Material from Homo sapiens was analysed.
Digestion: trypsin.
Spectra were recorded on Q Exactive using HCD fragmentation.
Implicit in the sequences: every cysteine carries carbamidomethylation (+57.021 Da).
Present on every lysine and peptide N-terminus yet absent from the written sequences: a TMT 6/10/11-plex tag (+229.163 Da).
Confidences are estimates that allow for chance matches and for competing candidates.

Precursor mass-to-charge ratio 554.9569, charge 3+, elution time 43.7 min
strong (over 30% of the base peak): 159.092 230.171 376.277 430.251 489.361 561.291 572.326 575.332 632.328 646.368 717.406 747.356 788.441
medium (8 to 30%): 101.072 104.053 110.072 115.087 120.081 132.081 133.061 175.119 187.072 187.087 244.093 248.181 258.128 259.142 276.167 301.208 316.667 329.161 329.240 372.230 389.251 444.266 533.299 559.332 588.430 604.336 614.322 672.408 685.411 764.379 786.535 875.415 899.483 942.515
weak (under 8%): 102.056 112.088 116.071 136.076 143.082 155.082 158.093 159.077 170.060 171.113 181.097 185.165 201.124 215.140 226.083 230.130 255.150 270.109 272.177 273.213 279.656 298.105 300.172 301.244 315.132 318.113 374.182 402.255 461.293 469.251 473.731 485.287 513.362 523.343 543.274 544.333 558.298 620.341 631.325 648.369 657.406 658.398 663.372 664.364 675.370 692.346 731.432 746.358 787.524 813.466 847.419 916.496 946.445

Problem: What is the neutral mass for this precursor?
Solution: A neutral mass of 1661.849 Da follows from (m/z − 1.00728) × 3.

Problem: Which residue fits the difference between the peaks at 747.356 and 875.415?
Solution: Between the peaks lies a gap of 128.059, matching glutamine (Q), for which the residue mass is 128.059.

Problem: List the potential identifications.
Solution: AEMADQAAAWLTR
Probability correct: 0.99

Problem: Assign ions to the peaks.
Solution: 561.29 -> b3, 430.25 -> b2, 632.33 -> b4, 747.36 -> b5, 717.41 -> y6, 159.09 -> imm(W), 646.37 -> y5, 575.33 -> y4, 788.44 -> y7, 230.17 -> whole tag, 101.07 -> imm(Q), 175.12 -> y1, 389.25 -> y3, 104.05 -> imm(M), 875.42 -> b6, 187.07 -> int. AD, 244.09 -> int. DQ, 276.17 -> y2, 259.14 -> y2-NH3, 533.30 -> a3, 614.32 -> b4-H2O, 301.21 -> b1, 329.16 -> int. AAW, 899.48 -> y8-NH3, 115.09 -> int. AA-CO, 604.34 -> a4, 402.26 -> a2, 215.14 -> int. LT, 272.18 -> int. WL-CO, 158.09 -> y1-NH3, 143.08 -> int. AA, 102.06 -> imm(E), 159.08 -> int. AD-CO, 946.45 -> b7, 112.09 -> imm(R-NH3), 916.50 -> y8, 847.42 -> a6, 318.11 -> int. MAD, 315.13 -> int. ADQ, 279.66 -> y4-NH3++, 273.21 -> a1, 300.17 -> int. WL

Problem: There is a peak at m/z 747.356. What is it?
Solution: m/z 747.356 is labelled b5, which refers to the first 5 residues (AEMAD), charge 1+.

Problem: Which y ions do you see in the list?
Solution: y1, y2, y3, y4, y5, y6, y7 and y8.